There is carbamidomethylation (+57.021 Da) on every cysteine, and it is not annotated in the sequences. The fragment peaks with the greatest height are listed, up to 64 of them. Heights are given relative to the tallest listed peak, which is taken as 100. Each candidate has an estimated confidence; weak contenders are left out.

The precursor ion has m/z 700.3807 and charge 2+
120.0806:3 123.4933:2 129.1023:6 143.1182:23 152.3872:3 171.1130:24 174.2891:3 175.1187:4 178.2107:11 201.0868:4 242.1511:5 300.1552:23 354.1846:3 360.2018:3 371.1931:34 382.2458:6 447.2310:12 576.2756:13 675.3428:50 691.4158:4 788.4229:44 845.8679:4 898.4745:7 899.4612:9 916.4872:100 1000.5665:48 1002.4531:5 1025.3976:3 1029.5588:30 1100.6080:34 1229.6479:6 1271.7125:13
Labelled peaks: {"y1 +R": 175.1187, "y3 +GQ": 360.2018, "y4 +S": 447.2310, "y5 +E": 576.2756, "y6 +V": 675.3428, "y7 +I": 788.4229, "y8 +Q": 916.4872, "y9 +I": 1029.5588, "y10 +A": 1100.6080, "y11 +E": 1229.6479, "b2 +GI": 171.1130, "b3 +E": 300.1552, "b4 +A": 371.1931, "y8-H2O": 898.4745, "y8-NH3": 899.4612, "a2": 143.1182, "internal-EA": 201.0868, "internal-IQ": 242.1511}
ID: GIEAIQIVESGQR
Estimated probability: 99%
Chemical formula: C59H102N18O21
Error: +0.1 ppm
Explained intensity: 79%
Cleavages seen: 10 of 12
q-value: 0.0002

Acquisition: The study covers Spodoptera frugiperda and Trichoplusia ni. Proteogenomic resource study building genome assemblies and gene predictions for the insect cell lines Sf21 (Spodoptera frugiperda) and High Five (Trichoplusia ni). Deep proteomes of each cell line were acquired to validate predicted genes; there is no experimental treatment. Recorded for this sample: strain: High Five; material: cells; extract: tryptic peptides, high pH reversed-phase prefractionated; method: MaxQuant Andromeda peak list, HCD FTMS. Digestion: trypsin. Fragments with a clear isotope pattern were recalculated as singly charged ions.